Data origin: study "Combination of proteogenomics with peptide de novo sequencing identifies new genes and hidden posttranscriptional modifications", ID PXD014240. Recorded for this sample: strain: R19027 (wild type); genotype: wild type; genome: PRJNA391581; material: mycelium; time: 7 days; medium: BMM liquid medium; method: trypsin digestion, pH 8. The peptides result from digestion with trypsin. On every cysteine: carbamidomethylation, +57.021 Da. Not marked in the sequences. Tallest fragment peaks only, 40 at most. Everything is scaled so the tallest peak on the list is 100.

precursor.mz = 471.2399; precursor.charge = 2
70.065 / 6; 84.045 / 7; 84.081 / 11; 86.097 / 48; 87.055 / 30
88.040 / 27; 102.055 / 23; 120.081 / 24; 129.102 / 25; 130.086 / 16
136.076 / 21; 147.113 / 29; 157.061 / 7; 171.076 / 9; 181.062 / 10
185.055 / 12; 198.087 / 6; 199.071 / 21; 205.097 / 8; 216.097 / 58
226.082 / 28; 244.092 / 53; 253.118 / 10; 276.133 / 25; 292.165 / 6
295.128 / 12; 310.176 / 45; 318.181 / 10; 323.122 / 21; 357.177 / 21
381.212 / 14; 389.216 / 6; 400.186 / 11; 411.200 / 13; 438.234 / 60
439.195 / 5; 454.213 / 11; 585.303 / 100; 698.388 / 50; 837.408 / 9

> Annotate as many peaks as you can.
imm(E-H2O) 84.045; imm(K-NH3) 84.081; imm(L/I) 86.097; a1 87.055; imm(E) 102.055; imm(F) 120.081; y1-H2O 129.102; y1-NH3 130.086; imm(Y) 136.076; y1 147.113; internal-FG 205.097; a2 216.097; b2-H2O 226.082; b2 244.092; internal-FGA 276.133; y2-H2O 292.165; y2 310.176; internal-LFG 318.181; b3 357.177; y3 381.212; internal-LFGA 389.216; y4 438.234; internal-FGAY 439.195; y5 585.303; y6 698.388

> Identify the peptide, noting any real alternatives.
NELFGAYK
ID confidence: firm

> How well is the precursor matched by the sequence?
Calculated m/z 471.2400 implies an error of -0.2 ppm.

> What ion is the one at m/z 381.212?
What appears at m/z 381.212 is y3, namely the last 3 residues (AYK), charge 1+.